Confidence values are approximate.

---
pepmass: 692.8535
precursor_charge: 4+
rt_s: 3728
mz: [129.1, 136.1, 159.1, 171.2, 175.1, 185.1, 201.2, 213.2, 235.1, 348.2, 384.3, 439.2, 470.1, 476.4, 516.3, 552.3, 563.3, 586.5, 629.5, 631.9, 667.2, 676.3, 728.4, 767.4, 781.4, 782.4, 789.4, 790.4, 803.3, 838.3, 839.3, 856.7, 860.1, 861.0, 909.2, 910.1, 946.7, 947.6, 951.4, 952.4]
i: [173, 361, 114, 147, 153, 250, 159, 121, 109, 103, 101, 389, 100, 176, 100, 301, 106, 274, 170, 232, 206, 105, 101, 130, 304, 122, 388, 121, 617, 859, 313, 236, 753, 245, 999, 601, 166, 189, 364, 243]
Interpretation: M(ox)SLKSPEYPDGRDIIVIGNDITYR
Est. probability: 99%
PTMs: oxidation on M1
Molecular formula: C121H194N32O40S
Monoisotopic mass: 2767.3851 Da
Mass error: -0.1 ppm
Matched intensity: 63%
Cleavages seen: 13 of 23
Protein match: Acetyl-CoA carboxylase 1 (Acaca, Q5SWU9)
Protein positions: 1663-1686
Taxon: Mus musculus
Neutral mass: 2767.385 Da
Ion assignments:
175.1	y1
439.2	y3
552.3	y4
667.2	y5
781.4	y6
838.3	y7
951.4	y8
909.2	y16(2+)
235.1	b2
348.2	b3
563.3	b5
789.4	b7
860.1	b15(2+)
476.4	y8(2+) or b4
803.3	b14(2+) or y14(2+)
136.1	Imm-Y
782.4	y6+i
790.4	b7+i
839.3	y7+i

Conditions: Protein cleavage by trypsin. Measured on Orbitrap Fusion (HCD). Fragments were measured at unit resolution, so match them within 0.5 m/z.